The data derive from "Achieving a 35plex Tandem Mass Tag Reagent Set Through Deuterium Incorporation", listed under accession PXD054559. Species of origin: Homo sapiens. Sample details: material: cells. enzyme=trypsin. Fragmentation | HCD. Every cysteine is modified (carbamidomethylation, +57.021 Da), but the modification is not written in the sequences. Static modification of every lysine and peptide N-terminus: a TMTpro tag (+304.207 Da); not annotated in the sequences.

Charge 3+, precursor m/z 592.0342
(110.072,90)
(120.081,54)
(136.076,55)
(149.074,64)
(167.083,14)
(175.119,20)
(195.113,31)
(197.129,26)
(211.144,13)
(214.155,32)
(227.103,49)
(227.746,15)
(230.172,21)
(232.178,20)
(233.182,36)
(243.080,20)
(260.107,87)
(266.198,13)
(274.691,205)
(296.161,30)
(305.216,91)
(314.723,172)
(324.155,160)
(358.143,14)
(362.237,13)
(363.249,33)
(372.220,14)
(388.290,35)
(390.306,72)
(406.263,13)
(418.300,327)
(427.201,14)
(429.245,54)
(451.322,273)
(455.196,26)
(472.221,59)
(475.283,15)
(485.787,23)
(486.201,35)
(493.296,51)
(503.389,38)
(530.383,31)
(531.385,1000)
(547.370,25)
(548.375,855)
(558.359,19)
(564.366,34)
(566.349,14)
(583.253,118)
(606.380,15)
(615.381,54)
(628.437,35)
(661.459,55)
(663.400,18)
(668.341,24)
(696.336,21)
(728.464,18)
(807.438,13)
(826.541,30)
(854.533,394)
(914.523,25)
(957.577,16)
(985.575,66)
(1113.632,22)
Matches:
1) ILPPEMQLPK, probability 99%
Mods: only the fixed ones
Intensity explained: 76%
Bonds covered: 8 of 9
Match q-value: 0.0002
Species: Homo sapiens
Order taken from the database: P4-E5
Annotation:
(110.072,90) [?]
(120.081,54) [?]
(136.076,55) [?]
(149.074,64) [?]
(167.083,14) [?]
(175.119,20) [?]
(195.113,31) [int(PP)]
(197.129,26) [?]
(211.144,13) [int(LP)]
(214.155,32) [?]
(227.103,49) [int(PE)]
(227.746,15) [?]
(230.172,21) [?]
(232.178,20) [?]
(233.182,36) [?]
(243.080,20) [?]
(260.107,87) [int(MQ)]
(266.198,13) [?]
(274.691,205) [y2++]
(296.161,30) [?]
(305.216,91) [cleaved tag]
(314.723,172) [?]
(324.155,160) [int(PPE)]
(358.143,14) [int(PEM)]
(362.237,13) [?]
(363.249,33) [?]
(372.220,14) [?]
(388.290,35) [?]
(390.306,72) [a1]
(406.263,13) [?]
(418.300,327) [b1]
(427.201,14) [?]
(429.245,54) [?]
(451.322,273) [y1]
(455.196,26) [int(PPEM)]
(472.221,59) [?]
(475.283,15) [?]
(485.787,23) [?]
(486.201,35) [int(PEMQ)]
(493.296,51) [?]
(503.389,38) [a2]
(530.383,31) [?]
(531.385,1000) [b2]
(547.370,25) [?]
(548.375,855) [y2]
(558.359,19) [?]
(564.366,34) [?]
(566.349,14) [?]
(583.253,118) [int(PPEMQ)]
(606.380,15) [?]
(615.381,54) [?]
(628.437,35) [b3]
(661.459,55) [y3]
(663.400,18) [?]
(668.341,24) [?]
(696.336,21) [int(PPEMQL)]
(728.464,18) [?]
(807.438,13) [?]
(826.541,30) [a5]
(854.533,394) [b5]
(914.523,25) [?]
(957.577,16) [a6]
(985.575,66) [b6]
(1113.632,22) [b7]